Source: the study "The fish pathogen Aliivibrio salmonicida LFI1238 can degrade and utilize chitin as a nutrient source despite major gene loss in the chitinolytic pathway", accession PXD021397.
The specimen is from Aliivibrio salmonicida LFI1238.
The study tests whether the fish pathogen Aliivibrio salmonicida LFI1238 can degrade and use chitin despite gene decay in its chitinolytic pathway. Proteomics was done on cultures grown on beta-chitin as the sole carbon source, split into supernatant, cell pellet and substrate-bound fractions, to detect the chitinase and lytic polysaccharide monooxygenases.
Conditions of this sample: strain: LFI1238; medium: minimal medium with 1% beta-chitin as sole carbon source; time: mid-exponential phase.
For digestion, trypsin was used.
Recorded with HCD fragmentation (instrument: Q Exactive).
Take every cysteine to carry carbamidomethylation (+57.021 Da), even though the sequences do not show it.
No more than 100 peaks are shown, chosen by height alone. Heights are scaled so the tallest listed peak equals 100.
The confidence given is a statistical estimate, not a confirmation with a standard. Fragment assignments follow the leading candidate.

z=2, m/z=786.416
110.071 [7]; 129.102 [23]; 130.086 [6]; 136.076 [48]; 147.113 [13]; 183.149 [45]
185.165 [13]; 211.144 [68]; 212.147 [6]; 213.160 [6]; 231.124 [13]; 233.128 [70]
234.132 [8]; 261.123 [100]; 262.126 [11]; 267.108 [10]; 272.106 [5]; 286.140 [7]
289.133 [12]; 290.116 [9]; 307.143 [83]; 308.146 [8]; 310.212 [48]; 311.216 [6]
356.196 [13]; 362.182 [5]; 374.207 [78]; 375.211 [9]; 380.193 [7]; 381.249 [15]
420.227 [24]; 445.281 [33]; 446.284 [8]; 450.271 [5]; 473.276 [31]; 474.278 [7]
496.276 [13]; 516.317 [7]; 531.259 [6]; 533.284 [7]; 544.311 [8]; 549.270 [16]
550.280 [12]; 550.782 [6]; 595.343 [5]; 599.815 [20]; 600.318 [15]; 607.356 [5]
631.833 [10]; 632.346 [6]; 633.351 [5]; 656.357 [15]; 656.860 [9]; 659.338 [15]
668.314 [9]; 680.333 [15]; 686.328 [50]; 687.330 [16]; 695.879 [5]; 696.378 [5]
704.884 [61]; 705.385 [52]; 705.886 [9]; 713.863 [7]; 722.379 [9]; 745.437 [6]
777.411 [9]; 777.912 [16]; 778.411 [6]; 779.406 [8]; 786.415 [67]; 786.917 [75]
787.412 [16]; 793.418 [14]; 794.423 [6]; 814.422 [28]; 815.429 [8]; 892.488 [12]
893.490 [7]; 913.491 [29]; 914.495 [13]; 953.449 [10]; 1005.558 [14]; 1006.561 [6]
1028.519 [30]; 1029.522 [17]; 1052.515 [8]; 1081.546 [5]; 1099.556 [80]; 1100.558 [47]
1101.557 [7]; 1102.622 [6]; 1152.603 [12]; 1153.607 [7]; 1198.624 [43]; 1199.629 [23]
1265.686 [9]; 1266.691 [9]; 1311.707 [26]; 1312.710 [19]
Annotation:
ion	m/z
Imm-H	110.071
y1-H2O	129.102
y1-NH3	130.086
Imm-Y	136.076
y1	147.113
internal-PL-CO	183.149
internal-LV-CO	185.165
internal-PL	211.144
internal-PL M+1	212.147
internal-LV	213.160
a2	233.128
a2 M+1	234.132
b2	261.123
b2 M+1	262.126
internal-HE	267.108
internal-VAD	286.140
y2-H2O	289.133
y2-NH3	290.116
y2	307.143
y2 M+1	308.146
internal-PLV	310.212
internal-PLV M+1	311.216
b3-H2O	356.196
internal-HEI-H2O	362.182
b3	374.207
b3 M+1	375.211
internal-HEI	380.193
internal-PLVA	381.249
y3	420.227
a4	445.281
a4 M+1	446.284
b4	473.276
b4 M+1	474.278
internal-PLVAD	496.276
a5	516.317
y4-H2O	531.259
b5	544.311
y4	549.270
internal-PLVADV	595.343
y10++	599.815
y10++ M+1	600.318
y11++	656.357
y11++ M+1	656.860
b6	659.338
y5-H2O	668.314
y5	686.328
y5 M+1	687.330
y12-H2O++	695.879
y12-H2O++ M+1	696.378
y12++	704.884
y12++ M+1	705.385
y12++ M+2	705.886
precursor-H2O++	777.411
precursor-H2O++ M+1	777.912
precursor-H2O++ M+2	778.411
precursor++	786.415
precursor++ M+1	786.917
precursor++ M+2	787.412
y6	814.422
y6 M+1	815.429
y7	913.491
y7 M+1	914.495
b9-H2O	1005.558
b9-H2O M+1	1006.561
y8	1028.519
y8 M+1	1029.522
y9-H2O	1081.546
y9	1099.556
y9 M+1	1100.558
y9 M+2	1101.557
b10	1152.603
b10 M+1	1153.607
y10	1198.624
y10 M+1	1199.629
b11	1265.686
b11 M+1	1266.691
y11	1311.707
y11 M+1	1312.710
Likeliest peptide: YPLVADVKHEICK (0.99)
Bonds covered: 12 of 12
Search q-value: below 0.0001
Source protein: Thioredoxin peroxidase (VSAL_I2441, B6EK71)
Neutral mass: 1570.817 Da
Residues whose order the peaks leave open: none